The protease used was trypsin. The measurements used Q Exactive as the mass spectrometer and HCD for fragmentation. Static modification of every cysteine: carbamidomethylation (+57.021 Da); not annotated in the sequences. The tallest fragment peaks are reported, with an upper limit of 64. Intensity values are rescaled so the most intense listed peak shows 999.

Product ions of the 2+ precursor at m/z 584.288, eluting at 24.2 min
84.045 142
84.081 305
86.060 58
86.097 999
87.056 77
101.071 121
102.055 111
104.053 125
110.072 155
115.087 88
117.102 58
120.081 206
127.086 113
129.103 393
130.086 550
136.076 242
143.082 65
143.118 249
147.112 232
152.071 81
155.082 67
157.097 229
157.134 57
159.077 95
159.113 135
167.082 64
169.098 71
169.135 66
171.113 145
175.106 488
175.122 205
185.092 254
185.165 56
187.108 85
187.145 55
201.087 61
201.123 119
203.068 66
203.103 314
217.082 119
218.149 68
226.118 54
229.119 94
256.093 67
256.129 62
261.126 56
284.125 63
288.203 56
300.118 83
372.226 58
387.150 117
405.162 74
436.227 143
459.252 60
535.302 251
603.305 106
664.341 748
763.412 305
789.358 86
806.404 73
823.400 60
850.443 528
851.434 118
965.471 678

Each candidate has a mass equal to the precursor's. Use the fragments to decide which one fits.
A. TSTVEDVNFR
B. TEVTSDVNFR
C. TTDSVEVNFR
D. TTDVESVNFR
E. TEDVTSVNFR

It's C: TTDSVEVNFR. How many b and y ions match? 3 for A, 3 for B, 9 for C, 6 for D and 3 for E.

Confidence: confident, 99%
Interpreted peaks:
  175.122 y1 +R
  436.227 y3 +NF
  535.302 y4 +V
  664.341 y5 +E
  763.412 y6 +V
  850.443 y7 +S
  965.471 y8 +D
  203.103 b2 +TT
  405.162 b4 +DS
  185.092 b2-H2O
  300.118 b3-H2O
  387.150 b4-H2O
  175.106 a2
  84.045 imm. E-H2O
  87.056 imm. N
  102.055 imm. E
  120.081 imm. F